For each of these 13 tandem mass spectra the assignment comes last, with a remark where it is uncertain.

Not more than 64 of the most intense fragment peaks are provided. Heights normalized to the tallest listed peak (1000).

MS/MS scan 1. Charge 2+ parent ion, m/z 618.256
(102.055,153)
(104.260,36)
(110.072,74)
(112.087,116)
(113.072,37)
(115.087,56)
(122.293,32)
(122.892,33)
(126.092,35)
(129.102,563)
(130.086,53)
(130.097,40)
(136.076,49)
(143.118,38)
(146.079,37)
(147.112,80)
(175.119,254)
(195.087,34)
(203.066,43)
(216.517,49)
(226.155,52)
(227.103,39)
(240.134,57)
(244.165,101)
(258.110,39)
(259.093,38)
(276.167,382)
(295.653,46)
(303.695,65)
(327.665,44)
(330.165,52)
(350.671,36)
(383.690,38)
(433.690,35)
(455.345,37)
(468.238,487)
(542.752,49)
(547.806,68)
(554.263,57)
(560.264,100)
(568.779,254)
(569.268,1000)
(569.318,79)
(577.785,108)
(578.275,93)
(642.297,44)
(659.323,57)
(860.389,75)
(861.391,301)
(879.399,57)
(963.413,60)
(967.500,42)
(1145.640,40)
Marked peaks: no assignments
Leading candidate: unidentified
Neutral mass: 1234.497 Da

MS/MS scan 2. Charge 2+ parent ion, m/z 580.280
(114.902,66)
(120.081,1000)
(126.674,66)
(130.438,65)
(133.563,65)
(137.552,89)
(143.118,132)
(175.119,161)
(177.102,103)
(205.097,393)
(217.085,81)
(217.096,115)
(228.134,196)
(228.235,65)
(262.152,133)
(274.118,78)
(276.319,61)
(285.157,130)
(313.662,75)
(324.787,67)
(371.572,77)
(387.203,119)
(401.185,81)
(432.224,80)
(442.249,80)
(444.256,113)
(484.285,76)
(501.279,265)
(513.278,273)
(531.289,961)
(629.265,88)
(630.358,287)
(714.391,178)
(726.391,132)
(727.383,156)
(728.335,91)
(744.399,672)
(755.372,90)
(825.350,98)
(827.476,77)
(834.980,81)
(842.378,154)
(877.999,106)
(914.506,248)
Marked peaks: 175.119 is y1; 262.152 is y2; 629.265 is y5; 728.335 is y6; 842.378 is y7; 205.097 is b2; 432.224 is b4; 531.289 is b5; 444.256 is y4-H3PO4; 630.358 is y6-H3PO4; 744.399 is y7-H3PO4; 825.350 is y7-NH3; 914.506 is y9-H3PO4; 513.278 is b5-H2O; 177.102 is a2; 228.134 is internal LN; 285.157 is internal GLN; 120.081 is imm(F)
Leading candidate: FGLNVSS[Phospho]ISR [favoured, 80%]; else FGLNVS[Phospho]SISR [outside chance, 10%]
Protein: SAP domain-containing ribonucleoprotein (SARNP, P82979)
Species: Homo sapiens
Neutral mass: 1158.545 Da

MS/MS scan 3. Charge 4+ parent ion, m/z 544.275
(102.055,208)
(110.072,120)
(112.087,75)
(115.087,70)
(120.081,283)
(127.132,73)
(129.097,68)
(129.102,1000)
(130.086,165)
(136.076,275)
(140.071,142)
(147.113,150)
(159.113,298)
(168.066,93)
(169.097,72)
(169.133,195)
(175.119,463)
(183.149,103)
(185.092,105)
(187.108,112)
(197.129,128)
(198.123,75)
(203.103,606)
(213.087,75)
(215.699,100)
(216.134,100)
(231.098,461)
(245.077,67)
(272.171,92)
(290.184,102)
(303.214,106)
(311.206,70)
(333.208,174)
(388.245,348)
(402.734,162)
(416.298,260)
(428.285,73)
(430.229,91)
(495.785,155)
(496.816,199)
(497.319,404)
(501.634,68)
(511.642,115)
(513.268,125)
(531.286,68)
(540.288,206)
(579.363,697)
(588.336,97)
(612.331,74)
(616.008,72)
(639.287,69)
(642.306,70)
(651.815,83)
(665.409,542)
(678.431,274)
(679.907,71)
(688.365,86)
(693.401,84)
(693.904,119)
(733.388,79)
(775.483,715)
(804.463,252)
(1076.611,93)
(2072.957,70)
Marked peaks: 175.119 is y1; 303.214 is y2; 416.298 is y3; 579.363 is y4; 290.184 is y4²⁺; 678.431 is y5; 775.483 is y6; 388.245 is y6²⁺; 1076.611 is y9; 231.098 is b2; 693.904 is y12-H3PO4²⁺; 213.087 is b2-H2O; 203.103 is a2; 430.229 is internal KSDV; 102.055 is imm(E); 112.087 is imm(R-NH3); 136.076 is imm(Y)
Leading candidate: TEEDSKS[Phospho]IKSDVPVYLKR [favoured, 80%]; else TEEDS[Phospho]KSIKSDVPVYLKR [outside chance, 10%]; else TEEDSKSIKS[Phospho]DVPVYLKR [outside chance, 5%]
Protein: Centrosomal protein of 170 kDa (CEP170, Q5SW79)
Species: Homo sapiens
Neutral mass: 2173.071 Da

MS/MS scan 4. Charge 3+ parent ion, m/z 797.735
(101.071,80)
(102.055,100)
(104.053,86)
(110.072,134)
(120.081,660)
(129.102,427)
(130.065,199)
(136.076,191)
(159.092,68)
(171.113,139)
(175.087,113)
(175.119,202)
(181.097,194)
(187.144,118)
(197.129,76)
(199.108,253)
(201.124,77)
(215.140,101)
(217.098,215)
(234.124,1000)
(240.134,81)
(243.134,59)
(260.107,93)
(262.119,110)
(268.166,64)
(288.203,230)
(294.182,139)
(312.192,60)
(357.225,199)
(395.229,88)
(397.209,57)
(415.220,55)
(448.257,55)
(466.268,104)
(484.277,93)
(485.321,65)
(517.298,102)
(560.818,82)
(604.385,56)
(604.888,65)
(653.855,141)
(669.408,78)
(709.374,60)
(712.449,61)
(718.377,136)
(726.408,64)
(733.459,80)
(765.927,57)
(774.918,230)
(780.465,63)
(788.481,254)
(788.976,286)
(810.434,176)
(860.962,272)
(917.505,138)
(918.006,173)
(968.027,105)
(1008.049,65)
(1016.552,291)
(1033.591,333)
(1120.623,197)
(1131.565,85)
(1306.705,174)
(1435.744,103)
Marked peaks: 175.119 is y1; 288.203 is y2; 1131.565 is y9; 262.119 is b2; 357.225 is y3-H3PO4; 485.321 is y4-H3PO4; 712.449 is y6-H3PO4; 1033.591 is y9-H3PO4; 517.298 is y9-H3PO4²⁺; 1120.623 is y10-H3PO4; 560.818 is y10-H3PO4²⁺; 1306.705 is y11-H3PO4; 653.855 is y11-H3PO4²⁺; 1435.744 is y12-H3PO4; 718.377 is y12-H3PO4²⁺; 774.918 is y13-H3PO4²⁺; 860.962 is y15-H3PO4²⁺; 917.505 is y16-H3PO4²⁺; 968.027 is y17-H3PO4²⁺; 1016.552 is y18-H3PO4²⁺; 234.124 is a2; 171.113 is internal PT-CO; 181.097 is internal PT-H2O; 187.144 is internal TI-CO; 197.129 is internal TI-H2O; 199.108 is internal PT; 215.140 is internal TI; 243.134 is internal LE; 294.182 is internal PTI-H2O; 312.192 is internal PTI; 415.220 is internal TALE; 484.277 is internal PTITA; 102.055 is imm(E); 110.072 is imm(H); 120.081 is imm(F); 159.092 is imm(W); 918.006 is y16-H3PO4²⁺ iso1
Leading candidate: NFPTITALEWSPSHNLKS[Phospho]LR [secure, 99%]
Protein: WD repeat-containing protein 11 (WDR11, Q9BZH6)
Species: Homo sapiens
Neutral mass: 2390.183 Da

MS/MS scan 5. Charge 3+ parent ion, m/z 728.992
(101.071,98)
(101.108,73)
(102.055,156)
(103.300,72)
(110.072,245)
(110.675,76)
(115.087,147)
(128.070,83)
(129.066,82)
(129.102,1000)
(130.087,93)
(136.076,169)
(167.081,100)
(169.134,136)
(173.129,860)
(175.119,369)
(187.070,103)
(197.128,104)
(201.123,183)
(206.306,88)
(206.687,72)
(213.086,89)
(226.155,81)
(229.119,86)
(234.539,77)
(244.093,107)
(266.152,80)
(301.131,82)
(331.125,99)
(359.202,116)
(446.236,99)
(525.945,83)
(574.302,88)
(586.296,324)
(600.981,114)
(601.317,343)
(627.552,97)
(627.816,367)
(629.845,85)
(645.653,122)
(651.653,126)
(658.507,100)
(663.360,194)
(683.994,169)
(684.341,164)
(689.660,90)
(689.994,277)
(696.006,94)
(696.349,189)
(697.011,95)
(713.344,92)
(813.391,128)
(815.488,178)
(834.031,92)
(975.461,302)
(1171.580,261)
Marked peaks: no assignments
Leading candidate: unknown
Neutral mass: 2183.954 Da

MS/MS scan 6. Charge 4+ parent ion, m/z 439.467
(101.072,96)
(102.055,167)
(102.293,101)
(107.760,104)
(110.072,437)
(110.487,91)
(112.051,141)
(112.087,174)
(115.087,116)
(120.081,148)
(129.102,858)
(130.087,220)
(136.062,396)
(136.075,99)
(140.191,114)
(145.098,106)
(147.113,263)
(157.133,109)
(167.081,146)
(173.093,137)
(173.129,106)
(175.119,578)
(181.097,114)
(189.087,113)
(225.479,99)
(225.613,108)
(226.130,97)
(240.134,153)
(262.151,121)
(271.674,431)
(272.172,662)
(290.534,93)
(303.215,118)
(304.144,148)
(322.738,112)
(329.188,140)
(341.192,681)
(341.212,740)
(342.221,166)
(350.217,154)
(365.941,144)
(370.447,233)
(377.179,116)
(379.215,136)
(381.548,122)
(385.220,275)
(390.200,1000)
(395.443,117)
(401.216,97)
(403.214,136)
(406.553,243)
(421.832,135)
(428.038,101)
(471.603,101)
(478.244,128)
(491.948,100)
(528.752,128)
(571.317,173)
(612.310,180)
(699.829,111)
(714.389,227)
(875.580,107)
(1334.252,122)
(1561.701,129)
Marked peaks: no assignments
Leading candidate: none found
Neutral mass: 1753.839 Da

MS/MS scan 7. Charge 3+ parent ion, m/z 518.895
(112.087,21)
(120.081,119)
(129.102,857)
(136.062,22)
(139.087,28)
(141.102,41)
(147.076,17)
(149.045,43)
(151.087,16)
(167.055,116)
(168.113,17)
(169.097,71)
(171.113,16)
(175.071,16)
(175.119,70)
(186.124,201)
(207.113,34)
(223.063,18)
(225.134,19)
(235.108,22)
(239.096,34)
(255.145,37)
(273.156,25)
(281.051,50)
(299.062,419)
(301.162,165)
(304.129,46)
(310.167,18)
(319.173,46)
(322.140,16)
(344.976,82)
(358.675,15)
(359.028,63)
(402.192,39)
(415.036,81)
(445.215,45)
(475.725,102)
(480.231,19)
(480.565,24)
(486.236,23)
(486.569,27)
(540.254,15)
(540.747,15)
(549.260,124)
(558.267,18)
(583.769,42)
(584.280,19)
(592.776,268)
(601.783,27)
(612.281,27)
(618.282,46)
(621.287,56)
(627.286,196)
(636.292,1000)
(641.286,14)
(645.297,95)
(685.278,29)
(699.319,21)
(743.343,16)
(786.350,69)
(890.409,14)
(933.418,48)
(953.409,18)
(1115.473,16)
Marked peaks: 175.119 is y1; 319.173 is y3; 685.278 is y12²⁺; 186.124 is b2; 273.156 is b3; 301.162 is y3-H2O; 151.087 is y3-H2O²⁺; 445.215 is y5-H3PO4; 358.675 is y7-H3PO4²⁺; 402.192 is y8-H3PO4²⁺; 475.725 is y9-H3PO4²⁺; 549.260 is y10-H3PO4²⁺; 592.776 is y11-H3PO4²⁺; 168.113 is b2-H2O; 169.097 is b2-NH3; 255.145 is b3-H2O; 486.236 is parent-H3PO4³⁺; 147.076 is internal SS-CO; 175.071 is internal SS; 207.113 is internal SF-CO; 235.108 is internal SF; 304.129 is internal SSF-H2O; 322.140 is internal SSF; 112.087 is imm(R-NH3); 120.081 is imm(F); 486.569 is parent-H3PO4³⁺ iso1
Leading candidate: GKSSFFSDRGS[Phospho]GSR [favoured, 80%]; else GKSSFFSDRGSGS[Phospho]R [outside chance, 10%]
Protein: ATP-dependent RNA helicase DDX3X (DDX3X, O00571)
Species: Homo sapiens
Neutral mass: 1553.663 Da

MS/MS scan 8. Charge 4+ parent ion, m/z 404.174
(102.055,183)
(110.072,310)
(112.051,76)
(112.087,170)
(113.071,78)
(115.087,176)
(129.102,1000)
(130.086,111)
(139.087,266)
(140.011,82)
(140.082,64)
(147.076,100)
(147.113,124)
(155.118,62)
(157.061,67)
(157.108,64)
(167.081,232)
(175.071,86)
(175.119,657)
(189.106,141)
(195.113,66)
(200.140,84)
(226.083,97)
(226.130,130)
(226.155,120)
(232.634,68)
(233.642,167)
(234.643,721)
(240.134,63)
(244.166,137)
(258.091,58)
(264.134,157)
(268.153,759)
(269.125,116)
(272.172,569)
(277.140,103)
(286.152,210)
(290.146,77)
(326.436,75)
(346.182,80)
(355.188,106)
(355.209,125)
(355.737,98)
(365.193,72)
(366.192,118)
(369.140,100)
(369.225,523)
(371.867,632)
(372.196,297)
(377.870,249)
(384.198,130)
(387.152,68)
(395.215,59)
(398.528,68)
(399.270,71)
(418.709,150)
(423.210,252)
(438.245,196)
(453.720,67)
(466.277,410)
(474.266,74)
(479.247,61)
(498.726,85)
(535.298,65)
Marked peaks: 175.119 is y1; 234.643 is y3²⁺; 384.198 is y6²⁺; 286.152 is b2; 423.210 is b3; 157.108 is y1-H2O; 226.130 is y3-NH3²⁺; 418.709 is y7-H3PO4²⁺; 498.726 is y8-H3PO4²⁺; 269.125 is b2-NH3; 102.055 is a1; 395.215 is a3; 110.072 is imm(H); 112.087 is imm(R-NH3)
Leading candidate: ERHPC[Carbamidomethyl]S[Phospho]PSDHRR [secure, 98%]
Protein: Serine/arginine-rich splicing factor 12 (SRSF12, Q8WXF0)
Species: Homo sapiens
Neutral mass: 1612.667 Da

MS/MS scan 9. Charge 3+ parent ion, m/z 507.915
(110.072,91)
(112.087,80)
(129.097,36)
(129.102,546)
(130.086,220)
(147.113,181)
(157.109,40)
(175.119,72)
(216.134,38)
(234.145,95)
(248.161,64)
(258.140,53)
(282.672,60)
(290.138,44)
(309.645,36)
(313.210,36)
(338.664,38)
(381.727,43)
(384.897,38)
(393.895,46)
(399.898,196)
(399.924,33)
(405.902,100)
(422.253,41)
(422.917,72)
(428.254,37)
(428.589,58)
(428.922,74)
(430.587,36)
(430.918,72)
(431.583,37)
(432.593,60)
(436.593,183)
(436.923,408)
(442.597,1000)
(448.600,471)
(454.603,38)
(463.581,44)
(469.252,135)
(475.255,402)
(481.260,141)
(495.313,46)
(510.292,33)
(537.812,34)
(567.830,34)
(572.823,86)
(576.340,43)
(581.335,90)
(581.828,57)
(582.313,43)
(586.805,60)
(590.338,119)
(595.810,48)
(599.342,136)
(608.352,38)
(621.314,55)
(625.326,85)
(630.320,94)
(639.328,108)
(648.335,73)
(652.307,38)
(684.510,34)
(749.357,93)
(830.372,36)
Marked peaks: no assignments
Leading candidate: no confident match
Neutral mass: 1520.723 Da

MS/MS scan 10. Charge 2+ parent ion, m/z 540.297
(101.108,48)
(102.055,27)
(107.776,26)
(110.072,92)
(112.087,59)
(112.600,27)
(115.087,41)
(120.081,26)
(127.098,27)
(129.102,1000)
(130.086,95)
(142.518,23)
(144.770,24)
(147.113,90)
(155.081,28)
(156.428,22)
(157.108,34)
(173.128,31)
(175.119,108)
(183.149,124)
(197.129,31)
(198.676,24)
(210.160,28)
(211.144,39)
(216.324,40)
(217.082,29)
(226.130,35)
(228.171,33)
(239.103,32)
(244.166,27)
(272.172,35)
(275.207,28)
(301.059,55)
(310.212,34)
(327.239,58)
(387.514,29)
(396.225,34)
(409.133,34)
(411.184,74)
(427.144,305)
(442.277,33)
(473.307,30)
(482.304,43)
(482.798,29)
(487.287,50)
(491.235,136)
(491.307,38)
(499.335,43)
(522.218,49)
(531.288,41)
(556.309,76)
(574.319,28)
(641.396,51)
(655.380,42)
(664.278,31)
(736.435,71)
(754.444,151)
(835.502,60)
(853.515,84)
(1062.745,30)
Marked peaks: no assignments
Leading candidate: no confident match
Neutral mass: 1078.579 Da

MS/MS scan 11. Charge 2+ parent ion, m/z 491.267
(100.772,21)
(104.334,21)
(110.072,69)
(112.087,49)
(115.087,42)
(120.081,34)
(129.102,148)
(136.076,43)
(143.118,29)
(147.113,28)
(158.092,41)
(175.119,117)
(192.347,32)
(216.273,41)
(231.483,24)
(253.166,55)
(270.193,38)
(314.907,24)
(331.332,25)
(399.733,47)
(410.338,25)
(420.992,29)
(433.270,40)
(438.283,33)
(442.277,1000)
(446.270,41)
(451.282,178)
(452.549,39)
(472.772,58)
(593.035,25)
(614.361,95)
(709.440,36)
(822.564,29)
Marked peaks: no assignments
Leading candidate: none found
Neutral mass: 980.519 Da

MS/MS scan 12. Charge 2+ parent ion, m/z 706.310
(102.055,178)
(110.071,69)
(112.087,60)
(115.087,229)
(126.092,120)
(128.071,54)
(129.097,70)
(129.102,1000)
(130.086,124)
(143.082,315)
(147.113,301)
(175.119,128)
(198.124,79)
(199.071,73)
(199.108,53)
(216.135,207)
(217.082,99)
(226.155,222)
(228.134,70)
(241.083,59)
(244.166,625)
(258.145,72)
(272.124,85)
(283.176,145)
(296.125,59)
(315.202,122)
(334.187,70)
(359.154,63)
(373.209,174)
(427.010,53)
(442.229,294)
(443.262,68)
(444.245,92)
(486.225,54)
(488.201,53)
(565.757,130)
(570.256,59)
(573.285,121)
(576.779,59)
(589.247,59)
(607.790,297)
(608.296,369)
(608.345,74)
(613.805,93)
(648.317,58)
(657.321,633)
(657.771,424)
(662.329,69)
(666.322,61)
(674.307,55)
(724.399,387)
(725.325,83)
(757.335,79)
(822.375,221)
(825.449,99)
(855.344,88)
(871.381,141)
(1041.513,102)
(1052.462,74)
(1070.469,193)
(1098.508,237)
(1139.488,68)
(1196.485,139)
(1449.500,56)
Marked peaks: no assignments
Leading candidate: no confident match
Neutral mass: 1410.605 Da

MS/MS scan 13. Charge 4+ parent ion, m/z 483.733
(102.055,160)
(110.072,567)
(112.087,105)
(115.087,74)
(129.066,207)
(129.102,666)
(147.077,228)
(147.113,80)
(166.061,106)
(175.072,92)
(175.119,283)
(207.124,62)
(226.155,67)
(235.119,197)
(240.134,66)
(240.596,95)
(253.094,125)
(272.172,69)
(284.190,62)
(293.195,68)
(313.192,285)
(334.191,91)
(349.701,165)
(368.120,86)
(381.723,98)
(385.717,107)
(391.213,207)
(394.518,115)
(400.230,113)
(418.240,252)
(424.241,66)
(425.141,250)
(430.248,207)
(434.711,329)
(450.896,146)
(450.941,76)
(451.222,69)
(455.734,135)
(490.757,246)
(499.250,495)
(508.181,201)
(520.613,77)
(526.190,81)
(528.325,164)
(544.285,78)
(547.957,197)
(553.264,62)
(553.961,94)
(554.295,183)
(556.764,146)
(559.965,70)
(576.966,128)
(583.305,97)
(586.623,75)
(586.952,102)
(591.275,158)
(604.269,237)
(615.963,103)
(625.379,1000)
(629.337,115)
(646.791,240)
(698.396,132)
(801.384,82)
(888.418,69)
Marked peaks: 175.119 is y1; 272.172 is y2; 400.230 is y3; 528.325 is y4; 625.379 is y5; 313.192 is y5²⁺; 381.723 is y6²⁺; 430.248 is y7²⁺; 175.072 is b2; 604.269 is b6; 801.384 is b8-H2O; 888.418 is b9-H2O; 147.077 is a2; 110.072 is imm(H); 112.087 is imm(R-NH3)
Leading candidate: SSTGRDSKSS[Phospho]PHPKQPR [uncertain, 55%]; else SSTGRDS[Phospho]KSSPHPKQPR [outside chance, 25%]; else SSTGRDSKS[Phospho]SPHPKQPR [outside chance, 15%]
Protein: CWF19-like protein 1 (CWF19L1, Q69YN2)
Species: Homo sapiens
Neutral mass: 1930.903 Da

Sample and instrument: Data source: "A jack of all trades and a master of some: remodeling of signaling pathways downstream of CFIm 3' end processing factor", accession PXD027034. The sample was taken from Homo sapiens. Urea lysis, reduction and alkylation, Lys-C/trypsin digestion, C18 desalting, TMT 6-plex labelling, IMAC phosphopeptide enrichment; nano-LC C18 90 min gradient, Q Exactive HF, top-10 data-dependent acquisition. The mass spectrometer used for acquisition was Q Exactive HF.